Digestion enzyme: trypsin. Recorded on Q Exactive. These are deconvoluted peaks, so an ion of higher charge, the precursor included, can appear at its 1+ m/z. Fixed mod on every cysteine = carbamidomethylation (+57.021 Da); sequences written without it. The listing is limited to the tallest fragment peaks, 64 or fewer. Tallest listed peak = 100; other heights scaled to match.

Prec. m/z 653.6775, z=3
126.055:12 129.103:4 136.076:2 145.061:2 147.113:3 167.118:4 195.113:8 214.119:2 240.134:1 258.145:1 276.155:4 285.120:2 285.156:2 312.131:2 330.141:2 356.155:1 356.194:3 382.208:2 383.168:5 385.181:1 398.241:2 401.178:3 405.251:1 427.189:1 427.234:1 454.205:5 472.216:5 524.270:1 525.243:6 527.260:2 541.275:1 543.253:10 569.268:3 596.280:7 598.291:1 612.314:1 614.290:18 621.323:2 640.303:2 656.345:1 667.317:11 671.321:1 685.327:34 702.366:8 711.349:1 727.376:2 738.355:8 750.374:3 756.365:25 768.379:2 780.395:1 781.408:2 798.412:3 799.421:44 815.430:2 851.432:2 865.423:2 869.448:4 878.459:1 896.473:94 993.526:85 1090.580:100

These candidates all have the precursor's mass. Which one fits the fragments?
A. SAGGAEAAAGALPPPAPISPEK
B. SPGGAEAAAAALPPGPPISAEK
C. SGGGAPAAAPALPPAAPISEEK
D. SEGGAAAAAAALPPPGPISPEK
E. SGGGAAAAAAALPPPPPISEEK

E, sequence SGGGAAAAAAALPPPPPISEEK. b and y ions matched: 2 for A, 2 for B, 8 for C, 2 for D and 16 for E.

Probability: 99%
Assigned peaks:
129.103,y1-H2O
145.061,b2
147.113,y1
167.118,internal PP-CO
195.113,internal PP
214.119,internal AAA
258.145,y2-H2O
276.155,y2
285.156,internal AAAA
312.131,b5-H2O
330.141,b5
383.168,b6-H2O
401.178,b6
405.251,internal LPPP
454.205,b7-H2O
472.216,b7
524.270,internal PPISE
525.243,b8-H2O
543.253,b8
596.280,b9-H2O
614.290,b9
621.323,internal PPPISE
667.317,b10-H2O
685.327,b10
702.366,y6
738.355,b11-H2O
756.365,b11
781.408,y7-H2O
799.421,y7
851.432,b12-H2O
869.448,b12
878.459,y8-H2O
896.473,y8
993.526,y9
1090.580,y10